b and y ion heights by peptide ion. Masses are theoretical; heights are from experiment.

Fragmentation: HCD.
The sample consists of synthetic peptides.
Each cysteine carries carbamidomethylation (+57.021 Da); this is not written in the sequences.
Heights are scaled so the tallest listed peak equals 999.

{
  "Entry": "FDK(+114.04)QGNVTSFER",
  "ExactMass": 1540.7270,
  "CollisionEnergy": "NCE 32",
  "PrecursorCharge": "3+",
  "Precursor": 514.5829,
  "ions": [[175.119, 150, "y1"], [226.119, 40, "y3(2+)"], [263.103, 80, "b2"], [269.635, 10, "y4(2+)"], [304.162, 90, "y2"], [320.158, 20, "y5(2+)"], [402.685, 20, "b6(2+)"], [451.230, 180, "y3"], [505.241, 60, "b3"], [519.254, 10, "y9(2+)"], [538.262, 699, "y4"], [633.299, 40, "b4"], [639.310, 999, "y5"], [640.323, 280, "y10(2+)"], [690.321, 60, "b5"], [738.378, 160, "y6"], [804.363, 110, "b6"], [852.421, 30, "y7"], [903.432, 30, "b7"], [909.442, 60, "y8"], [1037.501, 20, "y9"]]
}

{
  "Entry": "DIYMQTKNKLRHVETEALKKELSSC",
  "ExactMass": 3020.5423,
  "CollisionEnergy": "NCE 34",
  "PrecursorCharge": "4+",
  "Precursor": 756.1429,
  "ions": [[179.048, 999, "y1"], [229.118, 290, "b2"], [266.081, 330, "y2"], [353.113, 60, "y3"], [392.182, 210, "b3"], [426.218, 20, "y7(2+)"], [466.197, 30, "y4"], [482.760, 20, "y8(2+)"], [518.279, 40, "y9(2+)"], [523.222, 20, "b4"], [618.326, 20, "b10(2+)"], [619.993, 20, "b15(3+)"], [633.324, 30, "y11(2+)"], [696.377, 30, "b11(2+)"], [723.334, 90, "y6"], [747.379, 50, "y13(2+)"], [757.414, 40, "y19(3+)"], [764.906, 60, "b12(2+)"], [791.097, 50, "y20(3+)"], [814.440, 90, "b13(2+)"], [833.783, 60, "y21(3+)"], [851.429, 100, "y7"], [852.792, 30, "b21(3+)"], [877.463, 90, "y22(3+)"], [878.962, 30, "b14(2+)"], [890.486, 50, "b22(3+)"], [919.497, 40, "b23(3+)"], [931.818, 90, "y23(3+)"], [948.508, 50, "b24(3+)"], [950.501, 20, "y16(2+)"], [964.513, 30, "y8"], [994.007, 40, "b16(2+)"], [1029.526, 60, "b17(2+)"], [1035.550, 20, "y9"], [1071.570, 30, "y18(2+)"], [1086.068, 50, "b18(2+)"]]
}

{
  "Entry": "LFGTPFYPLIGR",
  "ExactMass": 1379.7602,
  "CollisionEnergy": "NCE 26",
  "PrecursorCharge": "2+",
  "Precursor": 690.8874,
  "ions": [[232.140, 50, "y2"], [261.160, 220, "b2"], [318.181, 100, "b3"], [345.224, 10, "y3"], [419.229, 160, "b4"], [481.777, 300, "y8(2+)"], [532.300, 50, "y9(2+)"], [555.361, 190, "y5"], [718.425, 90, "y6"], [826.413, 10, "b7"], [865.493, 60, "y7"], [962.546, 999, "y8"], [1063.594, 30, "y9"], [1120.615, 270, "y10"], [1267.683, 10, "y11"]]
}

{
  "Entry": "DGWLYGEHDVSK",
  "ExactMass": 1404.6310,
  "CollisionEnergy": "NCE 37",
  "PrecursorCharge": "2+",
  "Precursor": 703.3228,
  "ions": [[147.113, 120, "y1"], [173.056, 60, "b2"], [234.145, 250, "y2"], [333.213, 130, "y3"], [359.135, 999, "b3"], [386.185, 20, "y7(2+)"], [448.240, 220, "y4"], [467.717, 70, "y8(2+)"], [472.219, 100, "b4"], [524.259, 20, "y9(2+)"], [585.299, 300, "y5"], [714.342, 50, "y6"], [771.363, 380, "y7"], [934.427, 430, "y8"], [958.405, 10, "b8"], [1047.510, 180, "y9"], [1073.432, 30, "b9"]]
}

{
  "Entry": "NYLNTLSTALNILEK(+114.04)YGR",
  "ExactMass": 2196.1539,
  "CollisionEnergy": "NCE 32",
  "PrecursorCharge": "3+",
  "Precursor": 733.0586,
  "ions": [[175.119, 90, "y1"], [232.140, 150, "y2"], [278.114, 490, "b2"], [391.198, 470, "b3"], [395.204, 280, "y3"], [440.238, 50, "y6(2+)"], [496.780, 30, "y7(2+)"], [505.241, 40, "b4"], [606.288, 60, "b5"], [610.343, 40, "y9(2+)"], [637.342, 350, "y4"], [645.862, 30, "y10(2+)"], [696.386, 50, "y11(2+)"], [719.372, 40, "b6"], [739.902, 80, "y12(2+)"], [766.384, 629, "y5"], [796.444, 50, "y13(2+)"], [846.968, 70, "y14(2+)"], [879.468, 999, "y6"], [903.989, 60, "y15(2+)"], [992.552, 330, "y7"], [1091.573, 50, "b10"], [1106.595, 649, "y8"], [1219.679, 420, "y9"], [1290.716, 230, "y10"], [1391.764, 200, "y11"], [1478.796, 290, "y12"], [1591.880, 40, "y13"]]
}

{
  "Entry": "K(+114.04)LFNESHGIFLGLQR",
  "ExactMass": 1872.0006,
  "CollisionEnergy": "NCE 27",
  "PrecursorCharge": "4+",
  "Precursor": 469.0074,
  "ions": [[175.119, 50, "y1"], [208.634, 40, "y3(2+)"], [237.145, 40, "y4(2+)"], [293.687, 30, "y5(2+)"], [303.178, 340, "y2"], [356.229, 70, "b2"], [416.262, 190, "y3"], [473.283, 999, "y4"], [485.741, 30, "b7(2+)"], [503.298, 30, "b3"], [514.251, 220, "b8(2+)"], [564.320, 20, "y10(2+)"], [570.793, 450, "b9(2+)"], [586.367, 90, "y5"], [617.341, 10, "b4"], [644.328, 579, "b10(2+)"], [685.862, 70, "y12(2+)"], [700.870, 30, "b11(2+)"], [729.380, 90, "b12(2+)"], [733.436, 20, "y6"], [759.397, 20, "y13(2+)"], [1027.496, 20, "b8"], [1140.580, 30, "b9"]]
}

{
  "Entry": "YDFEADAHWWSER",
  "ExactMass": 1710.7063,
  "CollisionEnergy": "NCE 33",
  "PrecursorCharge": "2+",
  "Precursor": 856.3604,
  "ions": [[175.119, 300, "y1"], [279.098, 739, "b2"], [304.162, 70, "y2"], [391.194, 420, "y3"], [426.166, 260, "b3"], [450.709, 130, "y6(2+)"], [486.228, 120, "y7(2+)"], [543.741, 90, "y8(2+)"], [555.209, 120, "b4"], [577.273, 749, "y4"], [579.260, 260, "y9(2+)"], [626.246, 50, "b5"], [643.781, 150, "y10(2+)"], [717.315, 490, "y11(2+)"], [741.273, 70, "b6"], [763.352, 999, "y5"], [774.829, 200, "y12(2+)"], [812.310, 50, "b7"], [900.411, 729, "y6"], [949.369, 170, "b8"], [971.448, 729, "y7"], [1086.475, 589, "y8"], [1135.448, 80, "b9"], [1157.512, 709, "y9"], [1286.555, 330, "y10"], [1321.527, 20, "b10"], [1433.623, 150, "y11"], [1548.650, 50, "y12"]]
}

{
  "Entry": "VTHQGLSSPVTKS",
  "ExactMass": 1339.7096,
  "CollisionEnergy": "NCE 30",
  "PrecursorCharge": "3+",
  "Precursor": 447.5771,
  "ions": [[106.050, 190, "y1"], [201.123, 60, "b2"], [234.145, 150, "y2"], [262.135, 20, "b5(2+)"], [266.160, 999, "y5(2+)"], [309.676, 110, "y6(2+)"], [318.677, 20, "b6(2+)"], [335.193, 360, "y3"], [338.182, 80, "b3"], [353.193, 50, "y7(2+)"], [362.193, 50, "b7(2+)"], [405.709, 20, "b8(2+)"], [434.261, 220, "y4"], [454.235, 10, "b9(2+)"], [466.241, 100, "b4"], [523.262, 240, "b5"], [531.314, 729, "y5"], [554.293, 30, "b11(2+)"], [570.804, 10, "y11(2+)"], [618.346, 150, "y6"], [621.328, 40, "y12(2+)"], [636.346, 210, "b6"], [705.378, 270, "y7"], [723.378, 100, "b7"], [810.410, 50, "b8"], [1003.542, 10, "y10"]]
}

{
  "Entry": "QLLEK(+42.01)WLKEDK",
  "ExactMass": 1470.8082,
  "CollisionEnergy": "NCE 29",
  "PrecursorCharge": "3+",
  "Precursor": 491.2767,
  "ions": [[147.113, 180, "y1"], [242.150, 70, "b2"], [260.142, 20, "y4(2+)"], [262.140, 310, "y2"], [316.684, 60, "y5(2+)"], [391.182, 130, "y3"], [409.724, 80, "y6(2+)"], [494.777, 509, "y7(2+)"], [519.277, 230, "y4"], [559.298, 719, "y8(2+)"], [615.840, 999, "y9(2+)"], [632.361, 230, "y5"], [663.359, 140, "b10(2+)"], [672.382, 110, "y10(2+)"], [818.441, 270, "y6"], [988.546, 90, "y7"], [1117.589, 20, "y8"]]
}

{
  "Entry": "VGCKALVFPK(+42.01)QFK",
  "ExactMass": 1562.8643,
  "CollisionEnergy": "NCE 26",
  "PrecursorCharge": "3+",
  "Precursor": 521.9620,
  "ions": [[147.113, 30, "y1"], [157.097, 20, "b2"], [294.181, 20, "y2"], [315.176, 30, "b6(2+)"], [317.128, 20, "b3"], [345.203, 410, "y5(2+)"], [364.710, 60, "b7(2+)"], [418.737, 210, "y6(2+)"], [422.240, 40, "y3"], [438.244, 20, "b8(2+)"], [516.260, 30, "b5"], [592.345, 70, "y4"], [629.344, 270, "b6"], [689.398, 999, "y5"], [704.394, 30, "y11(2+)"], [728.412, 539, "b7"], [732.905, 100, "y12(2+)"], [836.466, 260, "y6"], [875.481, 90, "b8"], [935.535, 40, "y7"]]
}

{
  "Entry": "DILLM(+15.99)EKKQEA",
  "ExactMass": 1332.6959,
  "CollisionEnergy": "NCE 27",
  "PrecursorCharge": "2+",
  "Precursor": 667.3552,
  "ions": [[229.118, 888, "b2"], [342.202, 888, "b3"], [440.216, 111, "y7(2+)"], [455.286, 222, "b4"], [475.251, 222, "y4"], [496.758, 444, "y8(2+)"], [553.300, 999, "y9(2+)"], [558.310, 222, "b9(2+)"], [603.346, 222, "y5"], [609.842, 222, "y10(2+)"], [622.831, 555, "b10(2+)"], [732.389, 222, "y6"], [879.424, 555, "y7"], [987.554, 222, "b8"], [992.508, 444, "y8"], [1105.592, 222, "y9"]]
}

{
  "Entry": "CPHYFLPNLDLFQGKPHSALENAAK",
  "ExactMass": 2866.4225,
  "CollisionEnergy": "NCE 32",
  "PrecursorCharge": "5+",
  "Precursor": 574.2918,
  "ions": [[147.113, 256, "y1"], [218.150, 134, "y2"], [279.610, 49, "b4(2+)"], [289.187, 97, "y3"], [353.144, 146, "b5(2+)"], [395.150, 268, "b3"], [403.230, 134, "y4"], [409.686, 37, "b6(2+)"], [458.213, 61, "b7(2+)"], [470.746, 61, "y9(2+)"], [515.234, 49, "b8(2+)"], [519.272, 402, "y10(2+)"], [532.273, 171, "y5"], [558.213, 366, "b4"], [575.969, 61, "y16(3+)"], [583.320, 37, "y11(2+)"], [611.831, 463, "y12(2+)"], [613.664, 85, "y17(3+)"], [629.290, 49, "b10(2+)"], [645.357, 183, "y6"], [651.678, 85, "y18(3+)"], [675.860, 256, "y13(2+)"], [684.029, 512, "y19(3+)"], [705.281, 999, "b5"], [716.394, 171, "y7"], [749.394, 512, "y14(2+)"], [803.426, 256, "y8"], [805.936, 219, "y15(2+)"], [818.365, 646, "b6"], [863.450, 378, "y16(2+)"], [919.992, 110, "y17(2+)"], [940.485, 61, "y9"], [977.013, 183, "y18(2+)"], [1029.461, 85, "b8"], [1037.537, 585, "y10"], [1222.654, 73, "y12"]]
}